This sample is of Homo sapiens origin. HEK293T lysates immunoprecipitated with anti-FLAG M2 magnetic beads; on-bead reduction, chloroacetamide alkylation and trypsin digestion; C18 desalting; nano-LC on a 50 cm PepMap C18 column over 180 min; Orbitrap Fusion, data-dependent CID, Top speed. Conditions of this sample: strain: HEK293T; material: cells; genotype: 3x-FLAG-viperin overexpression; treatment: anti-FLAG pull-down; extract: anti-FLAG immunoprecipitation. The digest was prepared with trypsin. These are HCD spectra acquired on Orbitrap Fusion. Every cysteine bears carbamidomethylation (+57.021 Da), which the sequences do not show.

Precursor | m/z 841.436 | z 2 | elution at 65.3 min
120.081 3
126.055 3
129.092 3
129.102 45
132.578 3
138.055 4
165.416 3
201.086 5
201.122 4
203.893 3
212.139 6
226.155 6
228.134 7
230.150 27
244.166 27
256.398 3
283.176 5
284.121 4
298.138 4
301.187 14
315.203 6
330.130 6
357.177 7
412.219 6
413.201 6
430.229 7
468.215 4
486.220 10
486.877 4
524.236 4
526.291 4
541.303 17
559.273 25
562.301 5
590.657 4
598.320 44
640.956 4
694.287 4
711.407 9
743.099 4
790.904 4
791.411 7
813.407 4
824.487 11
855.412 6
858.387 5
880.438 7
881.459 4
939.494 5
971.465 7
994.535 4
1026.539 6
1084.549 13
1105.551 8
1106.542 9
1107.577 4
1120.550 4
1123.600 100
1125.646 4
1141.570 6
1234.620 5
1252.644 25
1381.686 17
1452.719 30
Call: TKAEEPSDLIGPEAPK (almost certain)
Modified residues: none
Elemental formula: C73H120N18O27
Explained intensity: 78%
Cleavages seen: 12 of 15
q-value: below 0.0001
Source protein: NF-kappa-B-activating protein (NKAP, Q8N5F7)
Taxon: Homo sapiens
Observed mass: 1680.857 Da
Order taken from the database: S7-D8, P12-E13, P15-K16
Peak identities: 129.102 = y1-H2O, 201.086 = int AE, 212.139 = b2-H2O, 226.155 = y2-H2O, 230.150 = b2, 244.166 = y2, 283.176 = b3-H2O, 298.138 = int PEA, 301.187 = b3, 315.203 = y3, 330.130 = int AEE, 412.219 = b4-H2O, 413.201 = b4-NH3, 430.229 = b4, 526.291 = int PSDLI, 541.303 = y5, 559.273 = b5, 562.301 = y11++, 598.320 = y6, 711.407 = y7, 790.904 = y15++, 791.411 = y15++ iso1, 824.487 = y8, 858.387 = b8, 971.465 = b9, 1026.539 = y10, 1084.549 = b10, 1123.600 = y11, 1141.570 = b11, 1234.620 = y12-H2O, 1252.644 = y12, 1381.686 = y13, 1452.719 = y14